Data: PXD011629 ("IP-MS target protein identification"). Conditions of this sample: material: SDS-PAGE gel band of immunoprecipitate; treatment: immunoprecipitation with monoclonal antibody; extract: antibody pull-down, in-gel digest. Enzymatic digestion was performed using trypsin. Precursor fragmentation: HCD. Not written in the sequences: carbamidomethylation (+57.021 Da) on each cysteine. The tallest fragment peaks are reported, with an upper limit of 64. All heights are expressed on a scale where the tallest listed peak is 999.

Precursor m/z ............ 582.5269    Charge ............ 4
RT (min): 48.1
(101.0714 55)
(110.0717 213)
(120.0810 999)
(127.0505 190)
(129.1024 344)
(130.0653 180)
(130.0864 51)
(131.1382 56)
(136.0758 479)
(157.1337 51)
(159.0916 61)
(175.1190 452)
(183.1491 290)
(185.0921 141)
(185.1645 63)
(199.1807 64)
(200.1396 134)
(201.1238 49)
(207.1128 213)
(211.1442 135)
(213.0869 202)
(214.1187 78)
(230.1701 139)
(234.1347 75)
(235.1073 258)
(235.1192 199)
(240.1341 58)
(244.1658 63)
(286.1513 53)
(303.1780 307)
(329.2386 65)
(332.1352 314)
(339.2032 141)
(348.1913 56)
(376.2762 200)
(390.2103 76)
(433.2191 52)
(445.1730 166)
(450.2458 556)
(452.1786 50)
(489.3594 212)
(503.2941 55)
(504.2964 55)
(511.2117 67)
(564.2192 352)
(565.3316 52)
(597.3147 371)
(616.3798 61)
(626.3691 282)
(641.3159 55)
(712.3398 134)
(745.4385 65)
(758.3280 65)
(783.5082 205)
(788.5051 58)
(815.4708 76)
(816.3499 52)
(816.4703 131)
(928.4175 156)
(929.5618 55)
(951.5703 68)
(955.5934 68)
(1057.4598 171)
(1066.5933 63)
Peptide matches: {"GDGRPWM[Oxidation]VNIKEDTDFFQR": "90%"}
Monoisotopic mass: 2326.0801 Da; Error: -0.7 ppm; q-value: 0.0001; Source protein: Complex I intermediate-associated protein 30, mitochondrial (NDUFAF1, Q9Y375); Protein positions: 214-232; Taxon: Homo sapiens; Precursor neutral mass: 2326.078 Da; Residues the ladder does not order: G1-M7, V8-K11, D13-T14
Marked peaks:
175.1190: y(1)
303.1780: y(2)
450.2458: y(3)
597.3147: y(4)
712.3398: y(5)
928.4175: y(7)
1057.4598: y(8)
816.3499: b(7)
286.1513: y(2)-NH3
433.2191: y(3)-NH3
641.3159: y(10)-NH3^2+
101.0714: immonium Q
120.0810: immonium F
159.0916: immonium W